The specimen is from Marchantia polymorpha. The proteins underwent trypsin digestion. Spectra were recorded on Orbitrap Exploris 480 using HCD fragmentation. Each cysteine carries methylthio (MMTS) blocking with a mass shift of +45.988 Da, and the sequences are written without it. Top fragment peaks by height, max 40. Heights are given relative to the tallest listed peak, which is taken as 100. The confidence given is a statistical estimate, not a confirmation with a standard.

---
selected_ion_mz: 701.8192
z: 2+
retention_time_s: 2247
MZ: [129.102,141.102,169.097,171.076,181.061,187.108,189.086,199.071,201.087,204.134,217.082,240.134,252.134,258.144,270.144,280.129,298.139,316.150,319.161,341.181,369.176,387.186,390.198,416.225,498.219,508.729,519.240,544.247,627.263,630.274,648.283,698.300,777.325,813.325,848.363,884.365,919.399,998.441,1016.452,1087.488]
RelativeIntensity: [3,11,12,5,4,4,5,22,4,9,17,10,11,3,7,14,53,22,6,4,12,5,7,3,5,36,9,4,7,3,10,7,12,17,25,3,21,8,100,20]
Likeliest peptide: ESVAPAAEEEADGK
Match confidence: near certain
PTMs: none
Monoisotopic mass: 1401.6260 Da
Precursor error: -1.5 ppm
Intensity explained: 86%
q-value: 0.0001
Neutral mass: 1401.624 Da
Order not shown by the fragments: E1-S2, G13-K14
Ions assigned: y1-H2O 129.102 | internal AP-CO 141.102 | internal AP 169.097 | y2-NH3 187.108 | a2 189.086 | b2-H2O 199.071 | internal AE 201.087 | y2 204.134 | b2 217.082 | internal APA 240.134 | internal SVA 258.144 | b3-H2O 298.139 | b3 316.150 | y3 319.161 | b4-H2O 369.176 | b4 387.186 | y4 390.198 | internal PAAEE 498.219 | y10^2 508.729 | y5 519.240 | y11^2 544.247 | internal PAAEEE 627.263 | y6-H2O 630.274 | y6 648.283 | y7 777.325 | y8 848.363 | y9 919.399 | y10-H2O 998.441 | y10 1016.452 | y11 1087.488